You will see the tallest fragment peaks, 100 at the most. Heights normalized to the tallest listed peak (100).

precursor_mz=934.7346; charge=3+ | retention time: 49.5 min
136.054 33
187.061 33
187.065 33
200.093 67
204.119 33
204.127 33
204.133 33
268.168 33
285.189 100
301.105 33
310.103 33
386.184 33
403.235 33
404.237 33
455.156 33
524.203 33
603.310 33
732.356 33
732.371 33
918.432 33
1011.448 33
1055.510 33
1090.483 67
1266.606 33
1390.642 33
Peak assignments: y2 at 204.13; y4 at 403.24; y6 at 603.31; y7 at 732.36; y9 at 918.43; y11 at 1090.48; internal GLP at 268.17
Peptide: AAGLPEGEEEADDGAGGADGDGEEAEQAGK
Probability: 60%
Neutral mass: 2801.182 Da

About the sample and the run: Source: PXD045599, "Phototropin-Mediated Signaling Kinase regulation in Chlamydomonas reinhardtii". Source organism: Chlamydomonas reinhardtii. Enzymatic digestion was performed using trypsin. Tandem mass spectra were obtained on TripleTOF 5600.